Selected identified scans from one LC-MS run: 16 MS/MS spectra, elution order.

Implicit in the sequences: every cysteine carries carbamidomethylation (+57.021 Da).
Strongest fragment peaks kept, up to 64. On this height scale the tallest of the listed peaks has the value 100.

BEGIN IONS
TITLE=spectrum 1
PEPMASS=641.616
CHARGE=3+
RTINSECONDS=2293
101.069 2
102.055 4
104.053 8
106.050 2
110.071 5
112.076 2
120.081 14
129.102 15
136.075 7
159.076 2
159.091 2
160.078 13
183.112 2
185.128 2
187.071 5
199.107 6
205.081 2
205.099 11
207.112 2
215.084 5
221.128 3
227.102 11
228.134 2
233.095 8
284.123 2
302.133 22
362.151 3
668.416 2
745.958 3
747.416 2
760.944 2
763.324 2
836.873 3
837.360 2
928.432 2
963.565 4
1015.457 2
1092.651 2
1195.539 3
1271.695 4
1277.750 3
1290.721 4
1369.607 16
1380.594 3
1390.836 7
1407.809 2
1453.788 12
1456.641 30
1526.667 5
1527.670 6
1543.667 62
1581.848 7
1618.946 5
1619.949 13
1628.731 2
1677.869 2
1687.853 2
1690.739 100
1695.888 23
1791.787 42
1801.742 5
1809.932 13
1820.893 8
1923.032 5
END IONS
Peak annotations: 1195.539 y10 | 1369.607 y12 +SS | 1456.641 y13 +S | 1543.667 y14 +S | 1690.739 y15 +F | 1791.787 y16 +T | 233.095 b2 +MT | 928.432 y8-NH3 | 1015.457 y9-NH3 | 836.873 y15-H2O^2 | 837.360 y15-NH3^2 | 215.084 b2-H2O | 362.151 b3-H2O | 205.099 a2 | 104.053 M immonium | 120.081 F immonium | 136.075 Y immonium
Match: MTFSSSSYSSSGYGRRY
Probability correct: 0.90
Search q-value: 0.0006
Probable co-eluting peptide: LNNQYRPTGPNPRVPLS [z=3] - 106.050 y1 | 228.134 b2 | 1290.721 y12 | 1453.788 y13 | 1581.848 y14 | 1695.888 y15 | 1809.932 y16

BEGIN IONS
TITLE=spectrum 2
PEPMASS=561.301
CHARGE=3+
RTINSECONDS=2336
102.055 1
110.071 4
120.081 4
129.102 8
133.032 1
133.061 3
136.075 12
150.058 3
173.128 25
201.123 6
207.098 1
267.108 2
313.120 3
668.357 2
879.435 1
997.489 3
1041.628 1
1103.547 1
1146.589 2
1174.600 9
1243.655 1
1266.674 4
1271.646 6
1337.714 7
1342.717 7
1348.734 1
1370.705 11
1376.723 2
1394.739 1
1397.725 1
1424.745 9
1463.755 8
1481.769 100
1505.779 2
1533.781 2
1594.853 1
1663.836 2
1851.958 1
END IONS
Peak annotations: 997.489 y9 | 1266.674 y11 +LR | 1337.714 y12 +A | 1424.745 y13 +S | 1481.769 y14 +G | 1594.853 y15 +L | 201.123 b2 +SL | 1463.755 y14-H2O | 173.128 a2 | 136.075 Y immonium
Match: SLGSALRPSTSRSLYS
Probability correct: 0.90
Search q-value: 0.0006

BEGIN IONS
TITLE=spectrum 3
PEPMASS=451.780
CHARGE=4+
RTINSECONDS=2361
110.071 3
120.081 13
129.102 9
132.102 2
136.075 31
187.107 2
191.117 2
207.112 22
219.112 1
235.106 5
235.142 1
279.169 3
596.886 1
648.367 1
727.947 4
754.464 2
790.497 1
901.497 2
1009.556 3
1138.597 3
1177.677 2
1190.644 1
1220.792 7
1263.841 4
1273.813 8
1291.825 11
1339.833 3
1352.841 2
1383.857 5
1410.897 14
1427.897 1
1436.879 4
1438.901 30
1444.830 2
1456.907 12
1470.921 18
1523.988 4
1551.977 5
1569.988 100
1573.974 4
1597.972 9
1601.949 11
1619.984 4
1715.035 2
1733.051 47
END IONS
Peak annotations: 132.102 y1 +L | 279.169 y2 +F | 1470.921 y13 | 1569.988 y14 +V | 1733.051 y15 +Y | 235.106 b2 +AY | 727.947 b13^2 | 1551.977 y14-H2O | 1715.035 y15-H2O | 1436.879 b13-H2O | 754.464 b14-H2O^2 | 207.112 a2 | 191.117 int(AF-CO) | 219.112 int(AF) | 120.081 F immonium | 136.075 Y immonium
Match: AYVARLSARPKIKAFL
Probability correct: 0.90
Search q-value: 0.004

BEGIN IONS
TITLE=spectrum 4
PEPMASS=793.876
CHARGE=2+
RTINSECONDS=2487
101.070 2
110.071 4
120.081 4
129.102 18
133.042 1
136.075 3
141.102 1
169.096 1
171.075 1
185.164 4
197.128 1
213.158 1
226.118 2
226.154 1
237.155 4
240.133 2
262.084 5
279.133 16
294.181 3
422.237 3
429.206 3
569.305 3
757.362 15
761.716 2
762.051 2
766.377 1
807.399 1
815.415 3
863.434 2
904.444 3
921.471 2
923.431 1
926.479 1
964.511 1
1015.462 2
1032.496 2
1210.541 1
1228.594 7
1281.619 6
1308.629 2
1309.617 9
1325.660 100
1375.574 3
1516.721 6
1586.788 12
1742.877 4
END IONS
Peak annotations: 757.362 y6 | 904.444 y7 +F | 1032.496 y8 +Q | 1228.594 y10 +PV | 1325.660 y11 +P | 262.084 b2 +TC | 129.102 y1-H2O | 1015.462 y8-NH3 | 1308.629 y11-NH3 | 197.128 int(PV) | 294.181 int(PPV) | 422.237 int(PPVQ) | 569.305 int(PPVQF) | 101.070 Q immonium | 120.081 F immonium | 133.042 C(cam) immonium
Match: TCPPVQFPPCQQK
Probability correct: 0.90
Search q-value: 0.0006

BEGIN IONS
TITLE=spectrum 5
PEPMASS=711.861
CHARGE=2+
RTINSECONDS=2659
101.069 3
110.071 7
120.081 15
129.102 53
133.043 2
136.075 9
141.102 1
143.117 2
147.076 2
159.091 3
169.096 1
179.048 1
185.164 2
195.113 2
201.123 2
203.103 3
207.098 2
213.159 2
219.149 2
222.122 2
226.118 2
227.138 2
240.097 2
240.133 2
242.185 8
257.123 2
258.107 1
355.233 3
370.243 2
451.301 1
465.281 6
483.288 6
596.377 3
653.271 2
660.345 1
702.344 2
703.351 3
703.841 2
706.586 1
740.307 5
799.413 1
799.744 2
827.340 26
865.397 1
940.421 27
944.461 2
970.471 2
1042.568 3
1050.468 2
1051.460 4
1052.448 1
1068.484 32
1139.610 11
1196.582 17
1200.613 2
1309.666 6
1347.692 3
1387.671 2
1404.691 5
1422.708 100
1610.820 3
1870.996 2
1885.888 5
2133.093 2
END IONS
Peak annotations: 653.271 y5 | 740.307 y6 +S | 827.340 y7 +S | 940.421 y8 +I | 1068.484 y9 +Q | 1196.582 y10 +K | 1309.666 y11 +L | 227.138 b2 +[Acetyl]-AL | 355.233 b3 +K | 483.288 b4 +Q | 596.377 b5 +I | 1200.613 b10 | 1347.692 b11 +F | 1050.468 y9-H2O | 1051.460 y9-NH3 | 465.281 b4-H2O | 703.351 precursor-NH3^2 | 1422.708 precursor | 370.243 int(LKQ) | 101.069 Q immonium | 120.081 F immonium | 133.043 C(cam) immonium
Match: [Acetyl]-ALKQISSNRCFG
Probability correct: 0.99
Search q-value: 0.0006

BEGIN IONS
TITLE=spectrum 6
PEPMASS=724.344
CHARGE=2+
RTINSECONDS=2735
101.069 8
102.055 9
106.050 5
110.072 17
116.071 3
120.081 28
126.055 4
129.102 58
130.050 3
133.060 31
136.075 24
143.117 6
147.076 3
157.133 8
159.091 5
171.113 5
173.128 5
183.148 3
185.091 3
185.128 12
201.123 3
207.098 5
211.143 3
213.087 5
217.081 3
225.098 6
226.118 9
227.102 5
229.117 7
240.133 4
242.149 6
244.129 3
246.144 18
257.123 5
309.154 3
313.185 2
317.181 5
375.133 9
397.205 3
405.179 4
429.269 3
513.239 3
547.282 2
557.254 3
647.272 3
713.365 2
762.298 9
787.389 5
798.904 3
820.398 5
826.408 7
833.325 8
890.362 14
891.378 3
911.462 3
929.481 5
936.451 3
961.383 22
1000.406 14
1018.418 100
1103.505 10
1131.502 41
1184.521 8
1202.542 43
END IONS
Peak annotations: 133.060 y1 +N | 246.144 y2 +L | 317.181 y3 +A | 225.098 b2 +SH | 647.272 b6 | 762.298 b7 +D | 890.362 b9 +AG | 1018.418 b11 +AG | 1131.502 b12 +I | 1202.542 b13 +A | 229.117 y2-NH3 | 1000.406 b11-H2O | 557.254 b12-H2O^2 | 1184.521 b13-H2O | 1103.505 a12 | 143.117 int(GI-CO) | 157.133 int(IA-CO) | 171.113 int(GI) | 185.128 int(IA) | 242.149 int(AGI) | 257.123 int(AGAG) | 313.185 int(AGIA) | 110.072 H immonium | 120.081 F immonium
Match: SHSSTFDAGAGIALN
Probability correct: 0.99
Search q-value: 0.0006

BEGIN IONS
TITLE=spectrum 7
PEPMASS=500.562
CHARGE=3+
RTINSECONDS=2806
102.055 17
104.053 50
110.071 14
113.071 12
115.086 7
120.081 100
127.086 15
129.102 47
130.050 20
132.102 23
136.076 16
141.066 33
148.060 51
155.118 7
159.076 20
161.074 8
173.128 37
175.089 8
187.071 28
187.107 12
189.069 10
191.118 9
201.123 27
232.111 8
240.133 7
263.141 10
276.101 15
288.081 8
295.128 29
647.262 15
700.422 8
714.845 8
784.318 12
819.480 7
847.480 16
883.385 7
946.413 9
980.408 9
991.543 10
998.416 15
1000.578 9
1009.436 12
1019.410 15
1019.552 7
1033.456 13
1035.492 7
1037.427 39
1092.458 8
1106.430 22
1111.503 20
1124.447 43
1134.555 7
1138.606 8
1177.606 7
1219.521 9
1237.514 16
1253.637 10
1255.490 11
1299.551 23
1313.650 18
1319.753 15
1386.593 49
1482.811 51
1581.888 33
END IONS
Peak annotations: 132.102 y1 +L | 263.141 y2 +M | 647.262 y5 +HCS | 784.318 y6 +H | 883.385 y7 +V | 998.416 y8 +D | 1111.503 y9 +L | 1299.551 y11 +GM | 1386.593 y12 +S | 201.123 b2 +LS | 980.408 y8-H2O | 240.133 b3-H2O | 1219.521 b11-H2O | 173.128 a2 | 276.101 int(SGM) | 104.053 M immonium | 110.071 H immonium
Match: LSGMLDVHHCSML
Probability correct: 0.90
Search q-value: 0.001

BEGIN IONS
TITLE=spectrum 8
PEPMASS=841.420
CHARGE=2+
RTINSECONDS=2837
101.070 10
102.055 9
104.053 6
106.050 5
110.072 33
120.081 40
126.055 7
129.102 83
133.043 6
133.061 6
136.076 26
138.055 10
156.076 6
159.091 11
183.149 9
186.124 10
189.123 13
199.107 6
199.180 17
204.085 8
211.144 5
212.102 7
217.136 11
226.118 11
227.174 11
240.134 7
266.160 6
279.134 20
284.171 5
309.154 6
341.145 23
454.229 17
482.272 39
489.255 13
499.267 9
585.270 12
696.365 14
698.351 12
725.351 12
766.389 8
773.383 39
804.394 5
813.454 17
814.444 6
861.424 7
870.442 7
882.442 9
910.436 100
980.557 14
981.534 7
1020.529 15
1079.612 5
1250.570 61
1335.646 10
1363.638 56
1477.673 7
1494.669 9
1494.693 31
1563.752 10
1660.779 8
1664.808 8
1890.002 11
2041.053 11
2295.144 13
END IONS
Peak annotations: 499.267 b4 | 725.351 b6 +PE | 910.436 b8 +GQ | 1250.570 b12 | 1363.638 b13 +L | 1494.693 b14 +M | 804.394 b15^2 +L | 882.442 y9-H2O | 1477.673 b14-NH3 | 212.102 int(PGG) | 341.145 int(PGGE) | 454.229 int(PGGEL) | 585.270 int(PGGELM) | 101.070 Q immonium | 102.055 E immonium | 104.053 M immonium
Match: LNRDPEGQPGGELMLG-[Amidated]
Probability correct: 0.90
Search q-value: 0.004

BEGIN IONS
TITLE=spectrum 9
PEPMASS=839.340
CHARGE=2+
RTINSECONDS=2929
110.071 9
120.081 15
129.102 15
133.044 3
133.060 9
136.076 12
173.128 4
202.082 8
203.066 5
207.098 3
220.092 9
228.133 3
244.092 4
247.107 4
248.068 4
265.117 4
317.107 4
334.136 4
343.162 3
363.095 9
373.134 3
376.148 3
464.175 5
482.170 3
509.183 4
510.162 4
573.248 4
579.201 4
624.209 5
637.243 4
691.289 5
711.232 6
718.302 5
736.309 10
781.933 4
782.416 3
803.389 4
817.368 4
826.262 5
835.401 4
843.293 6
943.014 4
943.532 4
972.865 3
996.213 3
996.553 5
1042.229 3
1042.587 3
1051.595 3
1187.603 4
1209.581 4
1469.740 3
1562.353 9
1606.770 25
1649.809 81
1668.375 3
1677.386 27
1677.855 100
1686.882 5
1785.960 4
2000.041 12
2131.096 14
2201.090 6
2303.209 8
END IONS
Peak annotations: 133.060 y1 +N | 220.092 y2 +S | 334.136 y3 +N | 843.293 y7 | 265.117 b2 +YT | 509.183 b4 +ED | 637.243 b5 +Q | 736.309 b6 +V | 202.082 y2-H2O | 203.066 y2-NH3 | 317.107 y3-NH3 | 464.175 y4-NH3 | 579.201 y5-NH3 | 826.262 y7-NH3 | 247.107 b2-H2O | 376.148 b3-H2O | 718.302 b6-H2O | 817.368 b7-H2O | 343.162 int(DQV) | 363.095 int(SCD) | 373.134 int(EDQ) | 510.162 int(SCDF) | 120.081 F immonium | 133.044 C(cam) immonium | 136.076 Y immonium
Match: YTEDQVVSCDFNSN
Probability correct: 0.99
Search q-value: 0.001

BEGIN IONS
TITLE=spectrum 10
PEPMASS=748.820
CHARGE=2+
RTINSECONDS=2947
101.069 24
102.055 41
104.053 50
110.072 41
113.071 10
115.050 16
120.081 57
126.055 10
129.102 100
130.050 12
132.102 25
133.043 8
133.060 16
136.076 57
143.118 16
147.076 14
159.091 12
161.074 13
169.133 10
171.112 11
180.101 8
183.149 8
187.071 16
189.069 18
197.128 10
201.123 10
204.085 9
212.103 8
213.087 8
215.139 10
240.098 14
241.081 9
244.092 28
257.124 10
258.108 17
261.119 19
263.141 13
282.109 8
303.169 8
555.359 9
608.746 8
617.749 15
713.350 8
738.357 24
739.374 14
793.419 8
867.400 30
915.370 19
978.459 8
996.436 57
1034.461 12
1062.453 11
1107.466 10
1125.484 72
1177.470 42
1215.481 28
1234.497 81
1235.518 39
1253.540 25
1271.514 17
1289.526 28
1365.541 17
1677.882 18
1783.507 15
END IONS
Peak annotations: 132.102 y1 +L | 263.141 y2 +M | 738.357 y6 | 867.400 y7 +E | 996.436 y8 +E | 1125.484 y9 +E | 1253.540 y10 +Q | 115.050 b2 +GG | 244.092 b3 +E | 915.370 b8 | 1062.453 b9 +F | 1177.470 b10 +D | 1234.497 b11 +G | 617.749 b11^2 | 1365.541 b12 +M | 1107.466 y9-H2O | 1235.518 y10-H2O | 608.746 b11-H2O^2 | 161.074 int(GM-CO) | 187.071 int(GE) | 189.069 int(GM) | 240.098 int(EQ-H2O) | 258.108 int(EQ) | 101.069 Q immonium | 102.055 E immonium | 104.053 M immonium | 120.081 F immonium
Match: GGEQEEERFDGML
Probability correct: 0.99
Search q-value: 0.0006

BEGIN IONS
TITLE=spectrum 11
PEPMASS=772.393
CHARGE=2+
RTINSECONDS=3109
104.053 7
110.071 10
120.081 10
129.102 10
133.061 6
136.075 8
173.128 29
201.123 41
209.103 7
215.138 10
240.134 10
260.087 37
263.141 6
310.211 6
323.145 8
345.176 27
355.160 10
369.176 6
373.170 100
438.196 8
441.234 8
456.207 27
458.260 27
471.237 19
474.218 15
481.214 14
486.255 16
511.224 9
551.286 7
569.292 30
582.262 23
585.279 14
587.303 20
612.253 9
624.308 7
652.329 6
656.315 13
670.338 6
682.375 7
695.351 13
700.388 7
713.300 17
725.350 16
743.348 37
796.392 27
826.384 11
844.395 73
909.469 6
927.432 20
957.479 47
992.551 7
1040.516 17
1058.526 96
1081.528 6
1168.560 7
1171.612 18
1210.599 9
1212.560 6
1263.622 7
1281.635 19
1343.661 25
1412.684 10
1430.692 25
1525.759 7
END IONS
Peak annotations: 263.141 y2 +MI | 471.237 y4 +HA | 585.279 y5 +N | 656.315 y6 +A | 743.348 y7 +S | 844.395 y8 +T | 957.479 y9 +L | 1058.526 y10 +T | 1171.612 y11 +I | 1343.661 y13 +GD | 1430.692 y14 +S | 201.123 b2 +IS | 373.170 b4 +GD | 486.255 b5 +I | 587.303 b6 +T | 700.388 b7 +L | 1210.599 b12 | 1281.635 b13 +A | 1412.684 b14 +M | 826.384 y8-H2O | 1040.516 y10-H2O | 240.134 b3-H2O | 355.160 b4-H2O | 569.292 b6-H2O | 682.375 b7-H2O | 1263.622 b13-H2O | 173.128 a2 | 345.176 a4 | 458.260 a5 | 209.103 int(HA) | 215.138 int(IT) | 260.087 int(SGD) | 323.145 int(ANH) | 104.053 M immonium | 110.071 H immonium
Match: ISGDITLTSANHAMI
Probability correct: 0.99
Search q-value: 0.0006

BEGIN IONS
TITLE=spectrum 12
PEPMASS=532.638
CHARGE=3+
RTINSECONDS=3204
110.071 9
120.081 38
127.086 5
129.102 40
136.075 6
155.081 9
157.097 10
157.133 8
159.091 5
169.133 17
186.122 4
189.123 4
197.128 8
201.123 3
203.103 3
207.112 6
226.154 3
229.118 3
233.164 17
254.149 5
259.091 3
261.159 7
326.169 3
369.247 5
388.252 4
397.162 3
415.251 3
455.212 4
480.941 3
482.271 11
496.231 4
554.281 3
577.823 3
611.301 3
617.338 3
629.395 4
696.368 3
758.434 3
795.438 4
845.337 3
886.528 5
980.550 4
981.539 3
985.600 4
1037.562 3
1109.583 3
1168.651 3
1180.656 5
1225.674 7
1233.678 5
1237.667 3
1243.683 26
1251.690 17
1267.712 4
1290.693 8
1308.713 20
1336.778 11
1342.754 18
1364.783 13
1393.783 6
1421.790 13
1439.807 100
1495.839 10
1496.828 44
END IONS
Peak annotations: 189.123 y2 +IG | 388.252 y4 +KA | 629.395 y6 +LQ | 758.434 y7 +E | 886.528 y8 +K | 985.600 y9 +V | 1243.683 y11 +EE | 1342.754 y12 +V | 1439.807 y13 +P | 1496.828 y14 +G | 157.097 b2 +VG | 254.149 b3 +P | 611.301 b6 +VEE | 1225.674 y11-H2O | 1421.790 y13-H2O | 129.102 a2 | 226.154 a3 | 127.086 int(GP-CO) | 155.081 int(GP) | 169.133 int(PV-CO) | 197.128 int(PV) | 201.123 int(VE-CO) | 229.118 int(VE) | 259.091 int(EE) | 326.169 int(PVE) | 455.212 int(PVEE) | 554.281 int(PVEEV)
Match: VGPVEEVKELQKAIG
Probability correct: 0.99
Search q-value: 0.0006

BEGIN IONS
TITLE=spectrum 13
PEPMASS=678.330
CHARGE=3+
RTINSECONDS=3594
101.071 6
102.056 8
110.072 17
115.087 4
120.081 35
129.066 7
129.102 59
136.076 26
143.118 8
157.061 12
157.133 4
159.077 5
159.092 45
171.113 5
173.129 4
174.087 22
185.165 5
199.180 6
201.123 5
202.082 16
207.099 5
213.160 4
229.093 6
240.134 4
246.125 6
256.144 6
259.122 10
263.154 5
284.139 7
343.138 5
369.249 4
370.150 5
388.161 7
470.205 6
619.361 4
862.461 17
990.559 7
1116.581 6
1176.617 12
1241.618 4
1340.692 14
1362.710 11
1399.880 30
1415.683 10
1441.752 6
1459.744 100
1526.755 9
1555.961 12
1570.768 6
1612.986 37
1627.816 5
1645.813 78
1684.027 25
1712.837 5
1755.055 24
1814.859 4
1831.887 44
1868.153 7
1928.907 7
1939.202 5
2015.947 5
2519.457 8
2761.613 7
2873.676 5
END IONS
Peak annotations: 619.361 y5 | 862.461 y7 +GW | 990.559 y8 +K | 1176.617 y10 +GE | 1362.710 y11 +W | 1459.744 y12 +P | 1645.813 y14 +GE | 1831.887 y15 +W | 202.082 b2 +NS | 388.161 b3 +W | 1814.859 b15 | 102.056 y1-H2O | 201.123 y2-H2O | 1441.752 y12-H2O | 1570.768 y13-H2O | 1627.816 y14-H2O | 370.150 b3-H2O | 174.087 a2 | 185.165 int(IV-CO) | 213.160 int(IV) | 256.144 int(PW-CO) | 284.139 int(PW) | 470.205 int(WGEP) | 159.092 W immonium
Match: NSWGEPWGEKGWMRIVT
Probability correct: 0.99
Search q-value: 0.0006

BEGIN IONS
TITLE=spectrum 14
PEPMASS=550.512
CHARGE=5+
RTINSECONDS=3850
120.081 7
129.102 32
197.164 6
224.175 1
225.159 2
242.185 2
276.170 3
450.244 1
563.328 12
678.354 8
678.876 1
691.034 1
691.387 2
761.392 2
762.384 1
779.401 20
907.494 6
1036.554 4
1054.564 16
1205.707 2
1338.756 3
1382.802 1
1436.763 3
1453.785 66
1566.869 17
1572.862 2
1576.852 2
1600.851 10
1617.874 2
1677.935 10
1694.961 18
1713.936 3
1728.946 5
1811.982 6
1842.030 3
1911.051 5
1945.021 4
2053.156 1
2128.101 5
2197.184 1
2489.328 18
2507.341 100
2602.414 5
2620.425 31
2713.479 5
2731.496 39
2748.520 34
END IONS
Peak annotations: 450.244 y3 +RFQ | 563.328 y4 +L | 678.354 y5 +D | 779.401 y6 +T | 907.494 y7 +K | 1054.564 y8 +F | 2507.341 y20 | 2620.425 y21 +L | 242.185 b2 +KL | 1694.961 b14 | 1842.030 b15 +F | 761.392 y6-H2O | 1036.554 y8-H2O | 2489.328 y20-H2O | 224.175 b2-H2O | 225.159 b2-NH3 | 1677.935 b14-NH3 | 2053.156 b17-H2O | 2748.520 precursor | 276.170 int(FK) | 120.081 F immonium
Match: KLPFQRLVREIAQDFKTDLRFQ
Probability correct: 0.90
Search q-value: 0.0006

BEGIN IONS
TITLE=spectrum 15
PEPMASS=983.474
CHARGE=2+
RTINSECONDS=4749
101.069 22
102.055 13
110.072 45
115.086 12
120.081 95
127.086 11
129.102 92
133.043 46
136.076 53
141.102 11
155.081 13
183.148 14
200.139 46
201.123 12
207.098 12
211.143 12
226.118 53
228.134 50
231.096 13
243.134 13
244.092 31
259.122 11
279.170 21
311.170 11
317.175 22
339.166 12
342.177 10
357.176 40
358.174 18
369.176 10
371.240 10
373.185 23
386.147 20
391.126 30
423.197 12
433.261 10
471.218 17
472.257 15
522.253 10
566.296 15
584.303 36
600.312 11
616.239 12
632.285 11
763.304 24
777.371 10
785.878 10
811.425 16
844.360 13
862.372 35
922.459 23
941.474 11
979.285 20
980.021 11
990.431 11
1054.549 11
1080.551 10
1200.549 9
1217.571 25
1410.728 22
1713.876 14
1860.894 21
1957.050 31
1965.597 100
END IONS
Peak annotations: 279.170 y2 +LF | 522.253 y4 +EN | 231.096 b2 +TE | 391.126 b3 +C | 616.239 b5 +PQ | 763.304 b6 +F | 862.372 b7 +V | 990.431 b8 +Q | 844.360 b7-H2O | 339.166 int(NIE-H2O) | 342.177 int(VQN) | 357.176 int(NIE) | 373.185 int(PQF) | 386.147 int(CPQ) | 471.218 int(NIEN) | 472.257 int(PQFV) | 600.312 int(PQFVQ) | 101.069 Q immonium | 102.055 E immonium | 120.081 F immonium | 133.043 C(cam) immonium
Match: TECPQFVQNINIENLF
Probability correct: 0.99
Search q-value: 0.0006

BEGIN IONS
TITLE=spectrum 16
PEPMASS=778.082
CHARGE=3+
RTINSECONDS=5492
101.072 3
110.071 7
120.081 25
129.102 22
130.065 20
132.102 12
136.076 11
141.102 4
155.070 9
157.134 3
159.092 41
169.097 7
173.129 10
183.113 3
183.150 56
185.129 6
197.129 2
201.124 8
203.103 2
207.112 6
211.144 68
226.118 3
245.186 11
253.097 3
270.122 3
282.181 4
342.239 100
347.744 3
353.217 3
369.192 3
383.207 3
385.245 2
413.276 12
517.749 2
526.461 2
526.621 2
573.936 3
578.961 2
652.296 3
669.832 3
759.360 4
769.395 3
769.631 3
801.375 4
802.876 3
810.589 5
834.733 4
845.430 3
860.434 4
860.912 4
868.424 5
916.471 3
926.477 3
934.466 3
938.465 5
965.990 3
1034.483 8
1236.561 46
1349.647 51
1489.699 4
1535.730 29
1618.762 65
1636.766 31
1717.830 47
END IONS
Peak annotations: 132.102 y1 +L | 245.186 y2 +L | 342.239 y3 +P | 413.276 y4 +A | 201.124 b2 +LS | 1034.483 b9 | 517.749 b9^2 | 1236.561 b11 +MA | 1349.647 b12 +L | 1535.730 b13 +W | 1636.766 b14 +T | 868.424 b15^2 +V | 183.113 b2-H2O | 759.360 b13-H2O^2 | 1618.762 b14-H2O | 1717.830 b15-H2O | 916.471 b16-NH3^2 | 173.129 a2 | 141.102 int(AP-CO) | 157.134 int(AL-CO) | 169.097 int(AP) | 183.150 int(PL-CO) | 185.129 int(AL) | 211.144 int(PL) | 282.181 int(APL) | 353.217 int(LAAP) | 385.245 int(TVLA) | 101.072 Q immonium | 120.081 F immonium | 159.092 W immonium
Match: LSFDESRAQMALWTVLAAPLL
Probability correct: 0.99
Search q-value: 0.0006

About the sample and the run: Organism of origin: Mus musculus. Conditions of this sample: extract: 80% acetonitrile supernatant, HLB solid phase extraction, reduced and alkylated peptides. The spectra come from peptides that were not subjected to protease digestion. Measured on Q Exactive.